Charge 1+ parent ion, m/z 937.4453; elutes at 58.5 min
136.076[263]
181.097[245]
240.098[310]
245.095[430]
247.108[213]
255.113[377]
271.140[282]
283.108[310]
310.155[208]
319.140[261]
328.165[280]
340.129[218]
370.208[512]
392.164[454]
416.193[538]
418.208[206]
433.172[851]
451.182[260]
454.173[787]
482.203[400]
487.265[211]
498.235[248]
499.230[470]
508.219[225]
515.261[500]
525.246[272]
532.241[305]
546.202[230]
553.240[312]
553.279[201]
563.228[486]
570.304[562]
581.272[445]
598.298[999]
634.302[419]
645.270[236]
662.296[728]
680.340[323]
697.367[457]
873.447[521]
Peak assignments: 245.10 -> b2+ +M(+15.99)P; 392.16 -> b3+ +F; 563.23 -> b5+ +GN; 662.30 -> b6+ +V; 181.10 -> b2-CH4SO+; 328.17 -> b3-CH4SO+; 499.23 -> b5-CH4SO+; 546.20 -> b5-NH3+; 598.30 -> b6-CH4SO+; 645.27 -> b6-NH3+; 697.37 -> b7-CH4SO+; 634.30 -> a6+; 873.45 -> p-CH4SO+
Peptide: M(+15.99)PFGNVVSA
Probability correct: 98%
Calculated monoisotopic mass: 936.4375 Da
Error: +0.6 ppm
Explained intensity: 38%
Bond coverage: 4 of 8
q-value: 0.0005
Taxon: Homo sapiens
Residues the ladder does not order: M1-P2, G4-N5, V7-A9

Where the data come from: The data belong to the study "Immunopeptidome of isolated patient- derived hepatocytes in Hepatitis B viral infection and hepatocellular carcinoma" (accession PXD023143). Species sampled: Homo sapiens. Sample conditions: extract: HLA-I bound peptides (immunoprecipitation). Measurement was carried out with no protease digestion. The measurements used Orbitrap Fusion Lumos as the mass spectrometer and HCD for fragmentation.